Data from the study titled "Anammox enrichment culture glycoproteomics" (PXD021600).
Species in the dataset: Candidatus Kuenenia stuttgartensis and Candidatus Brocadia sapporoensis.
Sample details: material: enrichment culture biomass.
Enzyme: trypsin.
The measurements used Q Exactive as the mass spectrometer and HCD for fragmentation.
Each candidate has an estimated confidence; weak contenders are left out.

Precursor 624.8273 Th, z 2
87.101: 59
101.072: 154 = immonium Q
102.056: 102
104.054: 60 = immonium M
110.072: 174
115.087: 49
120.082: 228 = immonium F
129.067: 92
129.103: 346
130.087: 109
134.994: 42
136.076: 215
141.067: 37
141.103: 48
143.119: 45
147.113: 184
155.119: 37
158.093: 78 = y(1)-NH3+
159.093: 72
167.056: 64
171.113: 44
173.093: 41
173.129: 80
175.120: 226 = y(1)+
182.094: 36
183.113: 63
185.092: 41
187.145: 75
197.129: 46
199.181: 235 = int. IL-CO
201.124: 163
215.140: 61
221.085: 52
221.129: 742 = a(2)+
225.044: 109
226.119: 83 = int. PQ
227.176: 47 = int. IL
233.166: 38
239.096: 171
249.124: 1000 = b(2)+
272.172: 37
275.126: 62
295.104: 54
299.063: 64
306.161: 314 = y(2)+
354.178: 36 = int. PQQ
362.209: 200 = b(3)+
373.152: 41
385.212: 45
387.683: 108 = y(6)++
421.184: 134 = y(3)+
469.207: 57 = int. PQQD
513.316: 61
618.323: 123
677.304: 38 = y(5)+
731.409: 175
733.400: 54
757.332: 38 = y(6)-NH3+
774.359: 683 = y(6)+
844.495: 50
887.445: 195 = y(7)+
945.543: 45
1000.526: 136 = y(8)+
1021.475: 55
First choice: TFILPQQDMR - confident
Formula: C55H89N15O16S
Backbone bonds with an ion: 7 of 9
Source protein: Amidophosphoribosyltransferase (purF, Q1PUI6)
Precursor neutral mass: 1247.640 Da
Order not shown by the fragments: T1-F2